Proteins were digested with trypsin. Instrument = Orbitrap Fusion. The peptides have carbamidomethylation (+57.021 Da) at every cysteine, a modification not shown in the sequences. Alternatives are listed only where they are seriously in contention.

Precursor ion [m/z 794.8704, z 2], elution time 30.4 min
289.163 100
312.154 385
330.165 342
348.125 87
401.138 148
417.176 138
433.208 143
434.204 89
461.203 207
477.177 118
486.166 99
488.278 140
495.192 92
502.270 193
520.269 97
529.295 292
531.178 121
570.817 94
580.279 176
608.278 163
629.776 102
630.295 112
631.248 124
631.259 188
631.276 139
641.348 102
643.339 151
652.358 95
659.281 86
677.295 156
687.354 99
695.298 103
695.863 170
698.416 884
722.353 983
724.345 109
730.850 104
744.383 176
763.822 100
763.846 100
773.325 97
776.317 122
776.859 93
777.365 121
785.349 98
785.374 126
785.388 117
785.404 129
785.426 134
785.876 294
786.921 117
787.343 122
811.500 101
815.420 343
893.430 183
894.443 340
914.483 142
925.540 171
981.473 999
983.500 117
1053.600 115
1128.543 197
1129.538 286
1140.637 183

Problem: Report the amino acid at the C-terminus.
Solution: Residue: arginine (R).

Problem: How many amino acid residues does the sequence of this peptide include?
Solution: Its length is 14 residues.

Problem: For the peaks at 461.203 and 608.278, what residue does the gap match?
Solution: Spacing 147.075 -> phenylalanine (F), residue mass 147.068.

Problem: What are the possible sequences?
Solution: LSEMFSTAGYNVNR, confident, 99%

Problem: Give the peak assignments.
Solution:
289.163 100 y2
312.154 385 b3-H2O
330.165 342 b3
348.125 87 ?
401.138 148 ?
417.176 138 ?
433.208 143 a4
434.204 89 GYNV internal
461.203 207 b4
477.177 118 ?
486.166 99 ?
488.278 140 ?
495.192 92 SEMF internal
502.270 193 y4
520.269 97 ?
529.295 292 ?
531.178 121 ?
570.817 94 ?
580.279 176 a5
608.278 163 b5
629.776 102 ?
630.295 112 y11++
631.248 124 ?
631.259 188 ?
631.276 139 ?
641.348 102 ?
643.339 151 ?
652.358 95 ?
659.281 86 ?
677.295 156 b6-H2O
687.354 99 ?
695.298 103 b6
695.863 170 ?
698.416 884 ?
722.353 983 y6
724.345 109 ?
730.850 104 ?
744.383 176 ?
763.822 100 ?
763.846 100 ?
773.325 97 ?
776.317 122 ?
776.859 93 ?
777.365 121 ?
785.349 98 ?
785.374 126 ?
785.388 117 ?
785.404 129 ?
785.426 134 ?
785.876 294 precursor-H2O++
786.921 117 ?
787.343 122 ?
811.500 101 ?
815.420 343 ?
893.430 183 ?
894.443 340 y8
914.483 142 ?
925.540 171 ?
981.473 999 y9
983.500 117 ?
1053.600 115 ?
1128.543 197 y10
1129.538 286 ?
1140.637 183 ?

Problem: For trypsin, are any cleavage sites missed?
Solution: Count: 0.

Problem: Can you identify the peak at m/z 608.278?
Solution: m/z: 608.278 | Ion: b5 | Description: the first 5 residues (LSEMF), charge 1+

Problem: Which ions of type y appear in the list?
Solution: y2, y4, y6, y8, y9, y10 and y11.

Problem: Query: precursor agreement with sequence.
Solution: The error is -5.6 ppm, given a calculated m/z of 794.8748.